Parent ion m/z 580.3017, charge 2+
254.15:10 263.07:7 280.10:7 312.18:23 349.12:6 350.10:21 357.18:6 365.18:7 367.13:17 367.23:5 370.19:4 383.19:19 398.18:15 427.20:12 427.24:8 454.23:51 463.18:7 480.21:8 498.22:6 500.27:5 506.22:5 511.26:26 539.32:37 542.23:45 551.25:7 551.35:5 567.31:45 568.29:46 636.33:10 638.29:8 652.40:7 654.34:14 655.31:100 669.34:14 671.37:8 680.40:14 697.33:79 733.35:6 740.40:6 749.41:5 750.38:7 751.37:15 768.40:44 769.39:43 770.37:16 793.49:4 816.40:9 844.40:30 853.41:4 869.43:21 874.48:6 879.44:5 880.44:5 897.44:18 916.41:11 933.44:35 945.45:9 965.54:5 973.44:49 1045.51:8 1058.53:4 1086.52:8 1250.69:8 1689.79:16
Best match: ILPGVEALSNM[Oxidation] (90%)
Monoisotopic mass: 1158.5955 Da | Error: -5.7 ppm | Matched intensity: 16% | Bonds covered: 5 of 10 | Source protein: Phosphoglycerate kinase 2 (Pgk2, P09041) | Residues: 407-417 | Species: Mus musculus | Measured neutral mass: 1158.589 Da | Order not fixed by the main ion series: P3-E6, N10-M11
Peaks accounted for:
  263.07 y2-NH3
  280.10 y2
  349.12 y3-H2O
  350.10 y3-NH3
  367.13 y3
  463.18 y4-NH3
  480.21 y4
  551.25 y5
  652.40 a7
  680.40 b7
  793.49 b8
  869.43 y9-CH4SO
  916.41 y9-NH3
  933.44 y9

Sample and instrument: Sample organism: Mus musculus. Sample conditions: material: sperm from caudal epididymis; time: 8 weeks old; multiplexed genotypes: Tmem232 knockout and wild type. The peptides come from proteins digested with trypsin. Measured on timsTOF Pro. Where isotope peaks gave a fragment's charge, it was converted to its singly charged m/z.